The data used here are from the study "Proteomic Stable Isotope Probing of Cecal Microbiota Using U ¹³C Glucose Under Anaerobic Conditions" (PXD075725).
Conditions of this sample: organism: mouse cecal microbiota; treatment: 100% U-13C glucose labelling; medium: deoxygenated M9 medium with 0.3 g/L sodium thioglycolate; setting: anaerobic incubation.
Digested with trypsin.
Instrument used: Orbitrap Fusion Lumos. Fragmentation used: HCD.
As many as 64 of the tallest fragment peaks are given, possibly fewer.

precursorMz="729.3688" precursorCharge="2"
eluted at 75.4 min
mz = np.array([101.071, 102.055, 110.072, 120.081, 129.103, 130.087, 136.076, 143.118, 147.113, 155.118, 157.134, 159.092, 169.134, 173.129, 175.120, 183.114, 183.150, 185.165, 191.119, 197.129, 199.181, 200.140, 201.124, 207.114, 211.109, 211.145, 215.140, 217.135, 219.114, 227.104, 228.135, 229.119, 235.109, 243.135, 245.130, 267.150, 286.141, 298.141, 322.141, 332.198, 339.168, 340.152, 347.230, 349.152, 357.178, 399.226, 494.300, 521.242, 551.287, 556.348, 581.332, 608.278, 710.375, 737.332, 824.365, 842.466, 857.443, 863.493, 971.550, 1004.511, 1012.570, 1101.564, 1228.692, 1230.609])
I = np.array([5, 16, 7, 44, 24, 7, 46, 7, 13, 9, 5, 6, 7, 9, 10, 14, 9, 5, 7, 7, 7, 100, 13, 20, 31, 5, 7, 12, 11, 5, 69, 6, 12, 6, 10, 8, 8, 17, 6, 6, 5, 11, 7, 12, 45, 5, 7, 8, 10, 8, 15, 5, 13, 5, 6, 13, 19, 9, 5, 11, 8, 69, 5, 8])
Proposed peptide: NLEPFFESFSIK
Probability correct: 99%
Elemental formula: C70H100N14O20
Monoisotopic mass: 1456.7238 Da
Precursor error: -0.5 ppm
Cleavages seen: 9 of 11
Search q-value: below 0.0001
Ions assigned:
| m/z | ion |
|---|---|
| 147.113 | y1 |
| 347.230 | y3 |
| 494.300 | y4 |
| 581.332 | y5 |
| 710.375 | y6 |
| 857.443 | y7 |
| 1004.511 | y8 |
| 1101.564 | y9 |
| 551.287 | y9^2+ |
| 1230.609 | y10 |
| 228.135 | b2 |
| 357.178 | b3 |
| 129.103 | y1-H2O |
| 130.087 | y1-NH3 |
| 211.109 | b2-NH3 |
| 339.168 | b3-H2O |
| 340.152 | b3-NH3 |
| 200.140 | a2 |
| 173.129 | internal SI-CO |
| 183.114 | internal SI-H2O |
| 201.124 | internal SI |
| 207.114 | internal SF-CO |
| 215.140 | internal LE-CO |
| 217.135 | internal PF-CO |
| 227.104 | internal EP |
| 235.109 | internal SF |
| 243.135 | internal LE |
| 245.130 | internal PF |
| 322.141 | internal SFS |
| 521.242 | internal EPFF |
| 608.278 | internal PFFES |
| 102.055 | Imm-E |
| 120.081 | Imm-F |